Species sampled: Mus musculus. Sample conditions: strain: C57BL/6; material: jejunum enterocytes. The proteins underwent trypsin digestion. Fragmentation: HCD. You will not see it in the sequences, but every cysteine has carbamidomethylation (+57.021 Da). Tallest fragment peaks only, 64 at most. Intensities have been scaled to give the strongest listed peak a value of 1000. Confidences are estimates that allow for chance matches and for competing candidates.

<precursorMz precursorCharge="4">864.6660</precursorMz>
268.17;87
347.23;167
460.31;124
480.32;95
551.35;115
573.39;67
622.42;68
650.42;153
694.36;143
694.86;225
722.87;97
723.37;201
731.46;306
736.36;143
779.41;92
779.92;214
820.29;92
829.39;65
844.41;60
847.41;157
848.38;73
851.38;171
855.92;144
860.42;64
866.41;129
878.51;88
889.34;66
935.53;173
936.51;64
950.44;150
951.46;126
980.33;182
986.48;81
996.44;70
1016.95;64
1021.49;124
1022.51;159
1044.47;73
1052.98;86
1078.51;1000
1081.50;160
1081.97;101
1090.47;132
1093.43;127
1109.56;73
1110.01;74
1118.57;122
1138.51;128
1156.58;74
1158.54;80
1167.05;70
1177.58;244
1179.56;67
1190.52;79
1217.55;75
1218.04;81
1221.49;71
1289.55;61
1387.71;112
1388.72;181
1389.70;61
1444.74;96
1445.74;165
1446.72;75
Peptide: KEAESCDCLQGFQLTHSLGGGTGSGM[Oxidation]GTLLISK
Match confidence: 90%
Calculated monoisotopic mass: 3454.6167 Da
Backbone bonds with an ion: 15 of 32
Observed mass: 3454.635 Da
Residues the ladder does not order: K1-C8, G11-S17, T22-G23, G27-T28, I31-K33
Explained peaks: 347.23 y3+; 460.31 y4+; 573.39 y5+; 731.46 y7+; 860.42 prec-NH3++++; 878.51 y8+; 935.53 y9+; 980.33 b8+; 996.44 b17++; 1044.47 b18-NH3++; 1052.98 b18++; 1081.50 b19++; 1093.43 b9+; 1109.56 y23-NH3++; 1110.01 b20++; 1138.51 b21++; 1217.55 b23++; 1221.49 b10+; 1289.55 b25++
Likely co-fragmented peptide: AVLGPLVGAVDQGTSSTR (2+), giving 551.35 b6+; 650.42 b7+; 736.36 y7+; 851.38 y8+; 1021.49 y10+; 1078.51 y11+; 1177.58 y12+; 1444.74 y15+